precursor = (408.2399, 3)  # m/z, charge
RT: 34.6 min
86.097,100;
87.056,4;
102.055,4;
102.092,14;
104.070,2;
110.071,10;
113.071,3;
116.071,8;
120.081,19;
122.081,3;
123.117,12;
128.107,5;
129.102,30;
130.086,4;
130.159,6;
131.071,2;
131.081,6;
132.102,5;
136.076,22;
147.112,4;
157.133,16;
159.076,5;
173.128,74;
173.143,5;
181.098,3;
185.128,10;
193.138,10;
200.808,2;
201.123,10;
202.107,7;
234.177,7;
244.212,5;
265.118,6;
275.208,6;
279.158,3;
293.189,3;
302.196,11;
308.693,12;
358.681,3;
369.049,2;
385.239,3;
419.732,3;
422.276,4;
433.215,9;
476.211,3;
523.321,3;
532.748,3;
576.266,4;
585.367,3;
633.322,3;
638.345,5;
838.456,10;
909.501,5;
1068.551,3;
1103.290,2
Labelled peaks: 147.112 y1 | 275.208 y2 | 422.276 y3 | 523.321 y4 | 638.345 y5 | 838.456 y7 | 419.732 y7++ | 909.501 y8 | 201.123 b2 | 385.239 b4 | 585.367 b6 | 129.102 y1-H2O | 130.086 y1-NH3 | 173.128 a2 | 131.081 int. AS-CO | 157.133 int. LA-CO | 159.076 int. AS | 185.128 int. LA | 86.097 immonium L/I | 120.081 immonium F
Peptide call: SILASLDTFKK
Match confidence: firm
Also possible: none found
Molecular formula: C56H95N13O17 | Calculated monoisotopic mass: 1221.6969 Da | Intensity explained: 61% | Order taken from the database: S1-I2, S5-L6

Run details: Origin (species): Homo sapiens. Recorded for this sample: material: kidney tumour tissue; clinical group: renal cell carcinoma; extract: HLA class I immunopeptides (W6/32 immunoprecipitation); fraction: 5. These peptides were analyzed without prior protease digestion. Measurements were performed with Q Exactive HF as the instrument.